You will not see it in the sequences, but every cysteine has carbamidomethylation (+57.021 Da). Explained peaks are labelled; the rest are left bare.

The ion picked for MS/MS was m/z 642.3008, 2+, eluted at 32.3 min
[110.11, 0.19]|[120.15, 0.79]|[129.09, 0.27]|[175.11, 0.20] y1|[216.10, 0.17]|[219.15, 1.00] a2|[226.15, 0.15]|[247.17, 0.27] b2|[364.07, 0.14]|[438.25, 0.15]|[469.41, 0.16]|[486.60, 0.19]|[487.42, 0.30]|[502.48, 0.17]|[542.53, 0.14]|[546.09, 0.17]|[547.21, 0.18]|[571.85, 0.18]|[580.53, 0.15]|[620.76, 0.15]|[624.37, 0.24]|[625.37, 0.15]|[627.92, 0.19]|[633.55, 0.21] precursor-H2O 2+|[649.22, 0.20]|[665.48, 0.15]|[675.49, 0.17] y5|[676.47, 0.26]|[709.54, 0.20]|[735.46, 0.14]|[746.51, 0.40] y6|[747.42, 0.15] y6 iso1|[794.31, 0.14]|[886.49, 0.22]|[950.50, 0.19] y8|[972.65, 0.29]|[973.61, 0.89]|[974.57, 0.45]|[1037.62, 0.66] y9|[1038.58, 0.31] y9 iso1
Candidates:
  FVSGM(+15.99)AEELER	near certain, 99%
Modified residues: oxidation on M5 | Calculated monoisotopic mass: 1282.5864 Da | Intensity explained: 33% | Backbone bonds with an ion: 5 of 10 | Protein: Filamin/ABP280 repeat-containing protein (TGME49_285990, S8GR55) | Position in protein: 938-948 | Species: Toxoplasma gondii | Neutral mass: 1282.587 Da | Order taken from the database: F1-V2, G4-M5, E7-E10

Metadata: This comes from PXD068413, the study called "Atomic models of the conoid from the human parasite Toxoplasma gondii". Organism: Toxoplasma gondii. The enzyme used for digestion was trypsin. Which instrument? Orbitrap Eclipse. Low-resolution MS/MS; allow 0.5 m/z on fragment masses.